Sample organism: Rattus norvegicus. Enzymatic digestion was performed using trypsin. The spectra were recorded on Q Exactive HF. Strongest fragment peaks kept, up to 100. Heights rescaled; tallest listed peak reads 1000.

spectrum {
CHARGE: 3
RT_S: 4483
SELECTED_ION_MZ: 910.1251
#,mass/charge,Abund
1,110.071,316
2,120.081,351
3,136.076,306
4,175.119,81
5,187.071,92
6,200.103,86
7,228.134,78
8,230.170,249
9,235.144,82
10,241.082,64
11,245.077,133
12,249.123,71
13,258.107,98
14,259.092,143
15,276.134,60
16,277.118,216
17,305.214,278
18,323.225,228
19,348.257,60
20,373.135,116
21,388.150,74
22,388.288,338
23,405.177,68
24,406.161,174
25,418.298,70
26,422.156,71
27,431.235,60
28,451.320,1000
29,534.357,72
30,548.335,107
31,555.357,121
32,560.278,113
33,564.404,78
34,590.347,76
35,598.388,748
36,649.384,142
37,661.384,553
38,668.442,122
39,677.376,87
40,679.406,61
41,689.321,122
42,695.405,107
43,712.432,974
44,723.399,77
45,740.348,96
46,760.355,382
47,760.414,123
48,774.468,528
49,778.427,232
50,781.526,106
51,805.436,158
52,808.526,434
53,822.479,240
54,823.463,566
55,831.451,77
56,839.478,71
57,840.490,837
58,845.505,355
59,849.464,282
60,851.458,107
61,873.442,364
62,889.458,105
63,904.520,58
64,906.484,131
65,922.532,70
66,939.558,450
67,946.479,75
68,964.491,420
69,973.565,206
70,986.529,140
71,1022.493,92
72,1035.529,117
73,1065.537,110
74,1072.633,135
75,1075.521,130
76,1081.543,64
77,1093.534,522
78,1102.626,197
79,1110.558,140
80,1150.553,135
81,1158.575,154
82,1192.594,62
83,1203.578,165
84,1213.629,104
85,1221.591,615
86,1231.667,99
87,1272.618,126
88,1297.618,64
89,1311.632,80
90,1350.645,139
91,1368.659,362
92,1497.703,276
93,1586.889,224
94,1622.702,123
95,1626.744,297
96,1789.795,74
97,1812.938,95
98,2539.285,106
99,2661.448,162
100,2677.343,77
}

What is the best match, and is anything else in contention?
  ADETK[+304.2071]DEQFEEYVQNFK[+304.2071] [near certain, 99%]

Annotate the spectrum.
120.08 F immonium
136.08 Y immonium
187.07 b2
228.13 int(VQ)
241.08 int(EE-H2O)
245.08 int(DE)
249.12 int(FE-CO)
258.11 int(EQ)
259.09 int(EE)
276.13 int(QF)
277.12 int(FE)
305.21 cleaved tag
373.14 int(DEQ)
388.15 int(FEE-H2O)
405.18 int(EQF)
406.16 int(FEE)
422.16 int(EEY)
451.32 y1
534.36 int(TK[+304.2071])
548.34 int(K[+304.2071]D)
598.39 y2
649.38 int(TK[+304.2071]D)
677.38 int(K[+304.2071]DE)
695.41 y3-NH3
712.43 y3
740.35 b10-H2O++
778.43 int(DETK[+304.2071])
805.44 int(K[+304.2071]DEQ)
822.48 y4-H2O
823.46 y4-NH3
831.45 b5-H2O
840.49 y4
849.46 b5
922.53 y5-NH3
939.56 y5
946.48 b6-H2O
964.49 b6
1065.54 a7
1075.52 b7-H2O
1093.53 b7
1102.63 y6
1203.58 b8-H2O
1221.59 b8
1231.67 y7
1350.65 b9-H2O
1368.66 b9
1497.70 b10
1626.74 b11
1789.80 b12

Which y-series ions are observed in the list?
y1, y2, y3, y4, y5, y6 and y7.

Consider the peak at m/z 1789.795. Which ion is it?
m/z 1789.795 corresponds to b12, i.e. the first 12 residues (ADETKDEQFEEY), charge 1+.